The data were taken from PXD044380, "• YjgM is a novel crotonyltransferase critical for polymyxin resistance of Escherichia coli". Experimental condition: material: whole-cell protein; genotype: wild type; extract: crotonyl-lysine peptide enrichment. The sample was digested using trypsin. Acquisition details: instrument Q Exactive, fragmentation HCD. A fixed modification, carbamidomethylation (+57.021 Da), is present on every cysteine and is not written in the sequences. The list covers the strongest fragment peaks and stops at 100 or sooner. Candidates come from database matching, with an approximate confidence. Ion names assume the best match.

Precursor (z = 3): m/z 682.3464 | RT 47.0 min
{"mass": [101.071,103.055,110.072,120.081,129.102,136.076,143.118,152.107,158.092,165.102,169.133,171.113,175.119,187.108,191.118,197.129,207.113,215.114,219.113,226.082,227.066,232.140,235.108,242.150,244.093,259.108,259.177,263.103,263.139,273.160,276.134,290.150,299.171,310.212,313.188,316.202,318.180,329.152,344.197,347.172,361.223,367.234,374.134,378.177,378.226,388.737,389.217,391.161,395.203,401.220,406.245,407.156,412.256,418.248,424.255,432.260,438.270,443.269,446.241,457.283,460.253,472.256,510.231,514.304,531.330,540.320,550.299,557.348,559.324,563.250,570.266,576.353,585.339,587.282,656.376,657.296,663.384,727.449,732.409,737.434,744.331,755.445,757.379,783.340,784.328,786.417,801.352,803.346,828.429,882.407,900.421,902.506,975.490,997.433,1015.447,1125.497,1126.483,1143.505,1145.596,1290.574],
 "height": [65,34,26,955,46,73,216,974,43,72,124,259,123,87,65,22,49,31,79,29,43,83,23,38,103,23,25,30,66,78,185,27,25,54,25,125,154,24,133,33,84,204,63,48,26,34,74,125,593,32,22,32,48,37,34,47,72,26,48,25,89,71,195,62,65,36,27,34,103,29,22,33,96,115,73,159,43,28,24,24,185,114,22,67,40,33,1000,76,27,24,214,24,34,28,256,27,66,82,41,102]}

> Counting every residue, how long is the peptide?
It has 18 residues.

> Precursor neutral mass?
Take the m/z, subtract 1.00728, multiply what remains by 3, and you get 2044.017 Da.

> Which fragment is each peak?
175.119 [y1 +R], 232.140 [y2 +G], 395.203 [y3 +Y], 510.231 [y4 +D], 657.296 [y5 +F], 329.152 [y5++], 744.331 [y6 +S], 801.352 [y7 +G], 900.421 [y8 +V], 1015.447 [y9 +D], 1143.505 [y10 +Q], 1290.574 [y11 +F], 171.113 [b2 +VA], 318.180 [b3 +F], 389.217 [b4 +A], 446.241 [b5 +G], 559.324 [b6 +L], 755.445 [b7 +K[+68.0262]], 378.226 [b7++], 902.506 [b8 +F], 1145.596 [b10 +QD], 158.092 [y1-NH3], 215.114 [y2-NH3], 378.177 [y3-NH3], 783.340 [y7-H2O], 784.328 [y7-NH3], 882.407 [y8-H2O], 997.433 [y9-H2O], 1125.497 [y10-H2O], 1126.483 [y10-NH3], 563.250 [y10-H2O++], 737.434 [b7-H2O], 143.118 [a2], 361.223 [a4], 531.330 [a6], 727.449 [a7], 191.118 [internal AF-CO], 207.113 [internal SF-CO], 219.113 [internal AF], 235.108 [internal SF], 242.150 [internal AGL], 244.093 [internal QD], 263.103 [internal FD], 276.134 [internal FQ], 290.150 [internal AFA], 310.212 [internal LK[+68.0262]], 316.202 [internal K[+68.0262]F-CO], 344.197 [internal K[+68.0262]F], 347.172 [internal AFAG], 367.234 [internal GLK[+68.0262]], 391.161 [internal FQD], 407.156 [internal GSFD], 438.270 [internal AGLK[+68.0262]], 457.283 [internal LK[+68.0262]F], 472.256 [internal K[+68.0262]FQ], 514.304 [internal GLK[+68.0262]F], 585.339 [internal LK[+68.0262]FQ], 587.282 [internal K[+68.0262]FQD], 101.071 [Imm-Q], 120.081 [Imm-F], 136.076 [Imm-Y]

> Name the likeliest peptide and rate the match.
VAFAGLK[+68.0262]FQDVGSFDYGR - 90%

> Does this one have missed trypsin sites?
No missed sites.

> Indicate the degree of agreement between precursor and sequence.
Since the calculated m/z is 682.3424, the error works out to +5.8 ppm.

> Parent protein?
Outer membrane porin C (ompC, Q8XE41), residues 96 to 113.

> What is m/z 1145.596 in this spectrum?
The peak at m/z 1145.596 is assigned to b10, which represents the first 10 residues (VAFAGLKFQD), charge 1+.